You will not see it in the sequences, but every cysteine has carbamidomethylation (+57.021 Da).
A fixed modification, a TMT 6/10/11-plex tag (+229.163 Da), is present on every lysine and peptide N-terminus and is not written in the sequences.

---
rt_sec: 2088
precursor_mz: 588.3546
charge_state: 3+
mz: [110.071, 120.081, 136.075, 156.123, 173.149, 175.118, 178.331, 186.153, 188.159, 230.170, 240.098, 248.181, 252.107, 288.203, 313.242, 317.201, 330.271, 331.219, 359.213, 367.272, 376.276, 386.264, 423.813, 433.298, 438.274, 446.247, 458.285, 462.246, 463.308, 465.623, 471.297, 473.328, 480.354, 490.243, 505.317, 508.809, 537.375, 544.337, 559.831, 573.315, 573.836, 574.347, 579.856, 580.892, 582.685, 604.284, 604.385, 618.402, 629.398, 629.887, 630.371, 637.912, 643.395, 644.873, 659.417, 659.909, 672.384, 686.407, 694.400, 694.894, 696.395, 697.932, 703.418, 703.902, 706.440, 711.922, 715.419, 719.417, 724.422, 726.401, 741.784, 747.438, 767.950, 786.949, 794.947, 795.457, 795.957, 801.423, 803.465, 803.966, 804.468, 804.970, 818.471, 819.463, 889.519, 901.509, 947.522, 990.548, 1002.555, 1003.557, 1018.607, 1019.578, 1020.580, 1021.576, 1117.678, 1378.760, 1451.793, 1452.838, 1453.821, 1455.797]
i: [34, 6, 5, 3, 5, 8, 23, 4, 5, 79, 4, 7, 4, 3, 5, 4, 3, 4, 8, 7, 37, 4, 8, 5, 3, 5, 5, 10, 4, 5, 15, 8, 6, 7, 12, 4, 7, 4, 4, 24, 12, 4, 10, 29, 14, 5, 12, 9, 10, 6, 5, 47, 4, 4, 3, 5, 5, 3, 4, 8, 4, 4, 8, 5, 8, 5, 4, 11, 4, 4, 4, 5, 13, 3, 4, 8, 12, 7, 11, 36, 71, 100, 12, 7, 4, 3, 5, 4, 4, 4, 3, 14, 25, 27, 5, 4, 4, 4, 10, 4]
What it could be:
  SEAKAAELEK, probability 0.90
Modified residues: only the fixed ones | Elemental formula: C69[13C]12H138N15[15N]3O24 | Precursor error: -1.4 ppm | Intensity explained: 18% | Bonds covered: 8 of 9 | Protein's organism: Homo sapiens
Peak annotations: 230.170 is intact tag; 317.201 is b1; 376.276 is y1; 446.247 is b2; 505.317 is y2; 508.809 is b6 2+; 582.685 is parent-NH3 3+; 618.402 is y3; 659.417 is y8 2+; 694.400 is b9 2+; 715.419 is y9-NH3 2+; 747.438 is y4; 818.471 is y5; 889.519 is y6

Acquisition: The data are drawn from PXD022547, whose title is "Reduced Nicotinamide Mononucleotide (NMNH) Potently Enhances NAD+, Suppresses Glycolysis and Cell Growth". The sample comes from Homo sapiens. Experimental condition: material: cultured cells. The protein sample was treated with trypsin for digestion. The measurements used Orbitrap Fusion Lumos as the mass spectrometer and HCD for fragmentation.